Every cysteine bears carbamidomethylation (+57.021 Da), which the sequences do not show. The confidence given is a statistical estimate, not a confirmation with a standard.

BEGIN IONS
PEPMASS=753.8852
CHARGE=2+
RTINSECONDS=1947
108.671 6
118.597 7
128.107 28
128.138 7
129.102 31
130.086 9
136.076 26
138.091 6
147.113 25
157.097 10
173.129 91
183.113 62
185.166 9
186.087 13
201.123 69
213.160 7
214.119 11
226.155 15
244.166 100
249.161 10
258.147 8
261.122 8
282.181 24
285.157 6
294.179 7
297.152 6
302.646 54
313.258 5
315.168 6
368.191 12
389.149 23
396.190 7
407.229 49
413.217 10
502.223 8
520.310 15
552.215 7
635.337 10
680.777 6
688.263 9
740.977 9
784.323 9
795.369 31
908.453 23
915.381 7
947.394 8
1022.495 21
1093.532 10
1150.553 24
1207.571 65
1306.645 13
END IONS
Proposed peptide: VTVGGANLCDIYPK
Reliability: 0.99
Could also be: none
Theoretical neutral mass: 1505.7548 Da
Mass error: +0.7 ppm
Intensity explained: 76%
Bonds covered: 12 of 13
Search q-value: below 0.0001
Neutral mass: 1505.756 Da
Order not shown by the fragments: V1-T2
Fragment annotation: 129.102 [y(1)-H2O]; 130.086 [y(1)-NH3]; 136.076 [immonium Y]; 147.113 [y(1)]; 157.097 [int VG]; 173.129 [a(2)]; 183.113 [b(2)-H2O]; 186.087 [int AN]; 201.123 [b(2)]; 214.119 [int VGG]; 226.155 [y(2)-H2O]; 244.166 [y(2)]; 261.122 [int YP]; 282.181 [b(3)-H2O]; 285.157 [int VGGA]; 315.168 [int TVGG]; 389.149 [int LCD]; 407.229 [y(3)]; 520.310 [y(4)]; 552.215 [int CDIY]; 635.337 [y(5)]; 795.369 [y(6)]; 908.453 [y(7)]; 1022.495 [y(8)]; 1093.532 [y(9)]; 1150.553 [y(10)]; 1207.571 [y(11)]; 1306.645 [y(12)]

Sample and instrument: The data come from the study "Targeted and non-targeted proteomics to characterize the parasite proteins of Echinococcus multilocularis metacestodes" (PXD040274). Source organism: Echinococcus multilocularis. The sample: material: metacestode vesicle tissue; method: nanoLC C18, Q Exactive, data-dependent label-free. The digesting enzyme was trypsin. Fragmentation was carried out by HCD.